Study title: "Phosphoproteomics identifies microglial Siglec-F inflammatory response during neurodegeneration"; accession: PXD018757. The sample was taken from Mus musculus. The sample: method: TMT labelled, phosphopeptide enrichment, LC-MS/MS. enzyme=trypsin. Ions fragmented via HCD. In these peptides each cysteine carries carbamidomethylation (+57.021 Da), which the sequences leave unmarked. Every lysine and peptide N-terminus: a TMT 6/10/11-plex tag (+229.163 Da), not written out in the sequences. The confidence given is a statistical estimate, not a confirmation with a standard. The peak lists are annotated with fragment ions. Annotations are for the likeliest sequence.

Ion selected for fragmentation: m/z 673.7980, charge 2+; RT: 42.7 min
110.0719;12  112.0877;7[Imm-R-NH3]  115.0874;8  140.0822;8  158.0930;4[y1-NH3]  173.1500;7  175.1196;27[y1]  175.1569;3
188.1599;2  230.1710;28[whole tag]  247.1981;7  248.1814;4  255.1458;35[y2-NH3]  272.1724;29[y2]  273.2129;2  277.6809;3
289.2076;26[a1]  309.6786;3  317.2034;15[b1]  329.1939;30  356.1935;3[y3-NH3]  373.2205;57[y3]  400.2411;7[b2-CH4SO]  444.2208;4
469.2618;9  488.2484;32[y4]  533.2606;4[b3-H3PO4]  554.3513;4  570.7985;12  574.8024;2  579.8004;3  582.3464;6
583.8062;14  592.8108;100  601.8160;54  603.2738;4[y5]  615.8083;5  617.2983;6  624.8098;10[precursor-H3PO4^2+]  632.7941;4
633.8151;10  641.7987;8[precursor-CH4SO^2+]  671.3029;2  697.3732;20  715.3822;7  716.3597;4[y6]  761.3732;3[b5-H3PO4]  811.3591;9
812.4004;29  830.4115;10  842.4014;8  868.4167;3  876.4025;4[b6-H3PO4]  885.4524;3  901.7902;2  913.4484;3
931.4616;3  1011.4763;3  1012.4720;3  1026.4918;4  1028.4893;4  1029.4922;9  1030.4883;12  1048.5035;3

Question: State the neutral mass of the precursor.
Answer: Subtract 1.00728 from the m/z and multiply the result by 2: 1345.581 Da.

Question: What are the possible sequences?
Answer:
1. SM(+15.99)S(+79.97)IDDTPR | probable

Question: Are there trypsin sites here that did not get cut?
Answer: None.